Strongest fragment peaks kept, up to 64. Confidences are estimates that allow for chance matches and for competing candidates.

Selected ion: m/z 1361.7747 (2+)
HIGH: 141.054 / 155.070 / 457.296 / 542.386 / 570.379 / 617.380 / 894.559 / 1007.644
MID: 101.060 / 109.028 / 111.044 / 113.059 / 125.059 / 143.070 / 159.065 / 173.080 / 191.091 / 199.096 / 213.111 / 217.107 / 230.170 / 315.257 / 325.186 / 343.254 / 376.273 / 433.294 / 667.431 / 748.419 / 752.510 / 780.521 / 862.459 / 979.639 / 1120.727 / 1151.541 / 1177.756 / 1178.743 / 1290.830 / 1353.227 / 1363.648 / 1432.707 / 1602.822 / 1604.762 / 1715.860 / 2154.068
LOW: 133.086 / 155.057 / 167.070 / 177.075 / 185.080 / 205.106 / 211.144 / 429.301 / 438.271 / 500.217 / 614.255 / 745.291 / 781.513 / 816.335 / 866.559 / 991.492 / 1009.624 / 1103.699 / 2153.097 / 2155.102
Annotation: 376.273 -> y1, 433.294 -> y2, 617.380 -> y4, 748.419 -> y5, 862.459 -> y6, 1151.541 -> y8, 1432.707 -> y11, 1602.822 -> y13, 343.254 -> b1, 457.296 -> b2, 570.379 -> b3, 667.431 -> b4, 780.521 -> b5, 894.559 -> b6, 1007.644 -> b7, 1120.727 -> b8, 1177.756 -> b9, 1290.830 -> b10, 1103.699 -> b8-17, 315.257 -> a1, 429.301 -> a2, 542.386 -> a3, 866.559 -> a6, 211.144 -> internal LP, 325.186 -> internal NLP, 438.271 -> internal NLPI, 500.217 -> internal PLC(cam)E, 614.255 -> internal PLC(cam)EN, 230.170 -> cleaved tag
Proposed peptides:
* (tmt)-LNLPINIIGLAPLC(cam)ENMPSGK(tmt) [99%]
Mass error: +0.8 ppm | Share of listed intensity explained: 57% | Backbone bonds with an ion: 16 of 20 | Organism: Homo sapiens | Precursor neutral mass: 2721.535 Da

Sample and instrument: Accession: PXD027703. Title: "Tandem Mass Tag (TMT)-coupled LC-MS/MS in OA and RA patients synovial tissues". Sampled organism(s): Homo sapiens. Experimental condition: run type: fraction series; material: synovial tissue; mixed groups: rheumatoid arthritis pools and osteoarthritis pools; extract: high pH reversed-phase peptide fraction. Proteolysis was carried out with trypsin. Instrument: Q Exactive; fragmentation: HCD.